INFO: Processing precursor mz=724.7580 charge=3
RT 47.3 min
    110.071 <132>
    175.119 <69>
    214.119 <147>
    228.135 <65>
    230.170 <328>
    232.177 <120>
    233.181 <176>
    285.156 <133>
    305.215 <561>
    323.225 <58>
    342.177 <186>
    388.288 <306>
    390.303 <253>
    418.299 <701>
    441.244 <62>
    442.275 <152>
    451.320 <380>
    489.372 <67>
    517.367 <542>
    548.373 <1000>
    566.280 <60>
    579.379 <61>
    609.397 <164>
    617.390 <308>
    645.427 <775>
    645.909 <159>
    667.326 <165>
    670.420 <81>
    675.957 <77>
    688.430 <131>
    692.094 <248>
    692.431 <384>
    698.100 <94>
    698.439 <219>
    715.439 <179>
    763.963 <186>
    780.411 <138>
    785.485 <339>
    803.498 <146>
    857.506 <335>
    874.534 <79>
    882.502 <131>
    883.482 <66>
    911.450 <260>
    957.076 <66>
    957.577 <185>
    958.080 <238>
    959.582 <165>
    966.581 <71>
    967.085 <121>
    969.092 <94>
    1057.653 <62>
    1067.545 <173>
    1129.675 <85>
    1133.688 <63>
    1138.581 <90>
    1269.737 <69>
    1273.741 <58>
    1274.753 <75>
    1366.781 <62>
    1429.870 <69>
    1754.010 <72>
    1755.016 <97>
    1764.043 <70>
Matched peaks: 451.320 = y(1) +K[+304.2071]; 548.373 = y(2) +P; 418.299 = b(1) +[+304.2071]-L; 517.367 = b(2) +V; 645.427 = b(3) +Q; 857.506 = b(5) +PD; 617.390 = y(3)-H3PO4; 688.430 = y(4)-H3PO4; 785.485 = y(5)-H3PO4; 609.397 = y(6)-H3PO4(2+); 1429.870 = y(8)-H3PO4; 715.439 = y(8)-H3PO4(2+); 763.963 = b(9)-H3PO4(2+); 390.303 = a(1); 489.372 = a(2); 692.094 = parent-H3PO4(3+); 228.135 = internal VQ; 305.215 = intact tag; 692.431 = parent-H3PO4(3+) M+1
Top hit: [+304.2071]-LVQPDK[+304.2071]PAS[+79.9663]PK[+304.2071] [firm]
PTMs: a TMTpro tag on the N-terminus, a TMTpro tag on K6, phosphorylation on S9 and a TMTpro tag on K11
Formula: C77[13C]21H166N17[15N]6O28P
Mass error: -0.7 ppm
Bonds covered: 6 of 10
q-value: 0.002
Protein: Zinc finger CCCH domain-containing protein 14 (ZC3H14, Q6PJT7)
Neutral mass: 2171.252 Da
Cleavage: one end was not made by the enzyme
Order not shown by the fragments: P4-D5, K6-S9

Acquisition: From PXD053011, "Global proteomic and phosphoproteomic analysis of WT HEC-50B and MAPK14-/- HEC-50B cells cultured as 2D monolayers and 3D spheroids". The specimen is from Homo sapiens. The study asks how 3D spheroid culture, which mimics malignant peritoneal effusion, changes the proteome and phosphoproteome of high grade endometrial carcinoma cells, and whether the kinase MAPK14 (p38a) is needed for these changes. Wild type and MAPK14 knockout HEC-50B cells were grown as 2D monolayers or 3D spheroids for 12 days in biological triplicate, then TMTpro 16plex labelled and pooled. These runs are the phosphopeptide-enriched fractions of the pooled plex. Conditions of this sample: strain: HEC-50B; material: cells; time: 12 days culture; extract: phosphopeptides (Fe-NTA enrichment); mixed conditions: wild type and MAPK14 knockout, 2D monolayer and 3D spheroid; fraction: 4. Enzyme: trypsin. Spectra were acquired by HCD fragmentation; the instrument was Orbitrap Exploris 480.